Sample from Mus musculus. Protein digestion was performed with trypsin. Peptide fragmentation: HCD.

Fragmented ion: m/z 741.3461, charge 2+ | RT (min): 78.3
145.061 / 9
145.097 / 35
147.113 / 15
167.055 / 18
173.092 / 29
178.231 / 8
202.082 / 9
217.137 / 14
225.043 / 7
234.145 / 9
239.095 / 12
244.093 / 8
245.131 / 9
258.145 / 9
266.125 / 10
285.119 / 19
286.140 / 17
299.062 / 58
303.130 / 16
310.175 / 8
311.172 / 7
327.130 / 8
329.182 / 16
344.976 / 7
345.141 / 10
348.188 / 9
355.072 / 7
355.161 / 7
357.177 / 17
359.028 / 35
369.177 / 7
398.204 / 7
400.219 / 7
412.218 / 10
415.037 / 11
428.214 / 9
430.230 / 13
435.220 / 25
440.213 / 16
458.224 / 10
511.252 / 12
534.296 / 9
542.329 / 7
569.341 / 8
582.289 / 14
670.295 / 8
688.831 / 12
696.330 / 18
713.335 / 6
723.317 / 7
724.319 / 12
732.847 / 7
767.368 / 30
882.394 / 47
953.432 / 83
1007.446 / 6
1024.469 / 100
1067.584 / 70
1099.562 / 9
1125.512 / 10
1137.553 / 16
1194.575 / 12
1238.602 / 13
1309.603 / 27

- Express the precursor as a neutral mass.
  1480.678 Da, obtained as 2 × (m/z − 1.00728).

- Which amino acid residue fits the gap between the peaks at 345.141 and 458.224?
  Here the gap is 113.083, a match for leucine or isoleucine (L/I) with its residue mass of 113.084.

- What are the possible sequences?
  TAN(+0.98)GLAADANFSNSK (high, 99%)

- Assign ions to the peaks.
  1024.469 y10; 953.432 y9; 882.394 y8; 145.097 a2; 767.368 y7; 173.092 b2; 1309.603 y13; 435.220 y4; 696.330 y6; 286.140 int(N(+0.98)GL); 357.177 int(AN(+0.98)GL); 440.213 b5-H2O; 1137.553 y11; 147.113 y1; 582.289 y5; 430.230 a5; 1194.575 y12; 511.252 b6-H2O; 345.141 b4; 458.224 b5; 234.145 y2; 202.082 int(SN); 348.188 y3; 244.093 int(AN(+0.98)G); 327.130 b4-H2O; 1007.446 y10-NH3

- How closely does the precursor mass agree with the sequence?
  That is an error of -1.2 ppm, since the calculated m/z is 741.3470.

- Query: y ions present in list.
  y1, y2, y3, y4, y5, y6, y7, y8, y9, y10, y11, y12 and y13.